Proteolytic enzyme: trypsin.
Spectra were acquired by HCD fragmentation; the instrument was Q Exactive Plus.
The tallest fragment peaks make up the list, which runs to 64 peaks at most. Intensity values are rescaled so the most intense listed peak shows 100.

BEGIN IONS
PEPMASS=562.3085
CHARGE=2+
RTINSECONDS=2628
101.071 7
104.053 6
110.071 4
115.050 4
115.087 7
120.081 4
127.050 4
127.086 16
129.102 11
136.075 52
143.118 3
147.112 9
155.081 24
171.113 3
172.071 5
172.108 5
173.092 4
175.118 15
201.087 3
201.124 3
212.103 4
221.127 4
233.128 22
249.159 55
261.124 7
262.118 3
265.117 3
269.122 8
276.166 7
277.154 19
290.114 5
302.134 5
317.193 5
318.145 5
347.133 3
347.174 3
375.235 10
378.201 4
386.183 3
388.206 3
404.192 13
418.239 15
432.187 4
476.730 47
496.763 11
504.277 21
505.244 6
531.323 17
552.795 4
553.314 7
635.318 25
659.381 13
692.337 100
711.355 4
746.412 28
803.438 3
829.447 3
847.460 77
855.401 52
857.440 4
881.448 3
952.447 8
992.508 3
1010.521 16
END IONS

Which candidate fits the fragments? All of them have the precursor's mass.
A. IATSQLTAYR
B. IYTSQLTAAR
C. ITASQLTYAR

IYTSQLTAAR, labeled B. Match counts for b and y ions: 2 for A, 10 for B and 2 for C.

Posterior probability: 99%
Identified fragments: 101.071 is Imm-Q | 136.075 is Imm-Y | 175.118 is y1 | 249.159 is a2 | 277.154 is b2 | 317.193 is y3 | 378.201 is b3 | 418.239 is y4 | 496.763 is y9-H2O++ | 531.323 is y5 | 659.381 is y6 | 746.412 is y7 | 829.447 is y8-H2O | 847.460 is y8 | 992.508 is y9-H2O | 1010.521 is y9
Probably mixed in: GGGPYGMEVTR/2 at m/z 562.26, with 115.050 is b2 | 172.071 is b3 | 269.122 is b4 | 276.166 is y2 | 375.235 is y3 | 432.187 is b5 | 504.277 is y4 | 635.318 is y5 | 692.337 is y6 | 855.401 is y7 | 952.447 is y8